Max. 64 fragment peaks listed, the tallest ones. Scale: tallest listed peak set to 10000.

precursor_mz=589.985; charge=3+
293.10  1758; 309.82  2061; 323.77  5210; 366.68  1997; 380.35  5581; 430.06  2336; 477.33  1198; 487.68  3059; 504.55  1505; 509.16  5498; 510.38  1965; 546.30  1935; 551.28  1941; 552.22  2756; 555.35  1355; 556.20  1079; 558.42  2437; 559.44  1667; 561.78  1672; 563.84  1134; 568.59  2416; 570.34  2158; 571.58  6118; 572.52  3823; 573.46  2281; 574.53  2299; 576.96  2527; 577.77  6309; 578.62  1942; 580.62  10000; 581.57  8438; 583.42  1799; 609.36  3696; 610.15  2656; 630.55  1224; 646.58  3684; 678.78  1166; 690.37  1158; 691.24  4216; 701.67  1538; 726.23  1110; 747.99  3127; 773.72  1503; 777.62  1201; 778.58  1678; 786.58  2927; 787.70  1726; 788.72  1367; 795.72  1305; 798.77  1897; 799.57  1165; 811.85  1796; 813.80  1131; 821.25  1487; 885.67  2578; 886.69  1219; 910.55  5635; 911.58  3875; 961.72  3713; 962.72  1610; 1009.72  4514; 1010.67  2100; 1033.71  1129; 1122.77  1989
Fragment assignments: 551.28 y4+; 795.72 y6+ +ED; 910.55 y7+ +D; 1009.72 y8+ +V; 1122.77 y9+ +L; 561.78 y9++; 630.55 y10++ +H; 701.67 y12++ +AA; 646.58 b6+; 323.77 b6++; 380.35 b7++ +L; 430.06 b8++ +V; 487.68 b9++ +D; 552.22 b10++ +E; 609.36 b11++ +D; 691.24 b12++ +Y; 811.85 b14++ +IQ; 778.58 y6-NH3+; 911.58 y7+ isotope; 1010.67 y8+ isotope
Best match: IRPAAHLVDEDYIQK (confidence 99%)
Mods: none
Calculated monoisotopic mass: 1766.9315 Da
Matched intensity: 35%
Bond coverage: 10 of 14
From protein: Tyrosinase copper-binding domain-containing protein (SELMODRAFT_178281, D8SB54)
Organism: Selaginella moellendorffii
Neutral mass: 1766.933 Da
Order not fixed by the main ion series: I1-P3, I13-Q14

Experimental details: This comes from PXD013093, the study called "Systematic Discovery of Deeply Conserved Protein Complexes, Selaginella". Origin (species): Selaginella moellendorffii. Sample conditions: run type: fraction series; material: green tissue; extract: native protein extract, size exclusion chromatography; fraction: SEC fraction 12. Enzymatic digestion was performed using trypsin. Instrument | Orbitrap Fusion Lumos. MS2 resolution: low (0.5 m/z tolerance).